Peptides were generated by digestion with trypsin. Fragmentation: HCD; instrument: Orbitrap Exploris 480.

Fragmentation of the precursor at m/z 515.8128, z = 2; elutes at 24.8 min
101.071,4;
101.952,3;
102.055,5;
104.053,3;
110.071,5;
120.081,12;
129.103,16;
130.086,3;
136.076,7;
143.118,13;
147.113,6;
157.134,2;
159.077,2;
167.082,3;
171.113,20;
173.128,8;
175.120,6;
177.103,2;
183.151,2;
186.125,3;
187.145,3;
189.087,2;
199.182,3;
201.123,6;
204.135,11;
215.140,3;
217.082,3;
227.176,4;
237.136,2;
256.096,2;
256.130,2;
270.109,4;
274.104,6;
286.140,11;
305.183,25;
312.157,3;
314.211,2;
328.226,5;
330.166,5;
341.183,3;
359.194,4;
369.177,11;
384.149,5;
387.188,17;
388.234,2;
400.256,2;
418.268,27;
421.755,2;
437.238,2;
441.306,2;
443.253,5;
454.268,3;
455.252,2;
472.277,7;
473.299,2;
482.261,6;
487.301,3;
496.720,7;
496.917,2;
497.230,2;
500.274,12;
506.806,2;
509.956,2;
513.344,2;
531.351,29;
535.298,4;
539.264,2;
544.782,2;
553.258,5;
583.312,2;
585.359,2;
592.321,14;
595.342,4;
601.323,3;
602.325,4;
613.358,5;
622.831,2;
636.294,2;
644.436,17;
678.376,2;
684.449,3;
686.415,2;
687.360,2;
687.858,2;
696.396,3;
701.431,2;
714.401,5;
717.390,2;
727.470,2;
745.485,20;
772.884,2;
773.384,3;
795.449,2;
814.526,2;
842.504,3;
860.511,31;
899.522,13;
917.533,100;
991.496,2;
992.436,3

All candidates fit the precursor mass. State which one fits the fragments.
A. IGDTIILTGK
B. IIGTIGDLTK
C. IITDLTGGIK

Option: A; peptide: IGDTIILTGK. In terms of matched b and y ions, the counts are 14 for A, 3 for B and 6 for C.

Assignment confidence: 0.99
Identified fragments: 917.533 = y9, 860.511 = y8, 531.351 = y5, 418.268 = y4, 305.183 = y3, 171.113 = b2, 745.485 = y7, 644.436 = y6, 387.188 = b4, 129.103 = y1-H2O, 899.522 = y9-H2O, 143.118 = a2, 500.274 = b5, 286.140 = b3, 204.135 = y2, 369.177 = b4-H2O, 472.277 = a5, 274.104 = int(GDT), 482.261 = b5-H2O, 147.113 = y1, 613.358 = b6, 443.253 = int(DTII), 328.226 = int(TII), 227.176 = int(II), 595.342 = b6-H2O, 359.194 = a4, 215.140 = int(TI), 187.145 = int(TI-CO), 199.182 = int(II-CO), 217.082 = int(DT), 186.125 = y2-H2O, 130.086 = y1-NH3, 842.504 = y8-H2O, 400.256 = y4-H2O, 421.755 = y8-H2O++, 189.087 = int(DT-CO), 441.306 = int(TIIL), 314.211 = y6-NH3++, 585.359 = a6, 727.470 = y7-H2O, 506.806 = precursor-H2O++, 159.077 = int(TG), 256.096 = int(GDT-H2O), 513.344 = y5-H2O
Looks chimeric with: TVEMHHEQLPSAEPGDNIGFNVR, charge 5, m/z 516.25; its peaks: 175.120 = y1, 201.123 = b2, 330.166 = b3, 388.234 = y3, 535.298 = y4, 592.321 = y5, 991.496 = y9